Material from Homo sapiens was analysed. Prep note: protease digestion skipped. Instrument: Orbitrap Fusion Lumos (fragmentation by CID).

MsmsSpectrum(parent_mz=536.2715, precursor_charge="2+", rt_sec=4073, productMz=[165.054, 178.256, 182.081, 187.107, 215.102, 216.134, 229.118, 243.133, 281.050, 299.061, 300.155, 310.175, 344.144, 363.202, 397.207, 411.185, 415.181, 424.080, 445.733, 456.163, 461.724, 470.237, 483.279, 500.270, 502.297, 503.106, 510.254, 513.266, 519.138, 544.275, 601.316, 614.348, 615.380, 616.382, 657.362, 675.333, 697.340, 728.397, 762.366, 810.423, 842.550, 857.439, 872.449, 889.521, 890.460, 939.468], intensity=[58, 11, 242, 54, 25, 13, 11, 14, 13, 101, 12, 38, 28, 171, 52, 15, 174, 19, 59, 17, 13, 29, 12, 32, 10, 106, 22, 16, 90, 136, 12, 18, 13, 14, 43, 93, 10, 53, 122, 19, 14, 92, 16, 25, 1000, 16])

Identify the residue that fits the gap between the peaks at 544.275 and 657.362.
The peaks are 113.087 apart, matching leucine or isoleucine (L/I) with residue mass 113.084.

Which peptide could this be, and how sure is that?
DVEAIFSKY, 99%

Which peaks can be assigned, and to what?
b8 (890.460) | y1 (182.081) | b4 (415.181) | internal FSK (363.202) | y4 (544.275) | b7 (762.366) | b6 (675.333) | y7 (857.439) | b8^2 (445.733) | a2 (187.107) | y6 (728.397) | y3 (397.207) | y5 (657.362) | y2 (310.175) | b3 (344.144) | b2 (215.102) | b5-18 (510.254) | b8-18 (872.449) | internal SK (216.134) | internal VEA (300.155) | internal VE (229.118)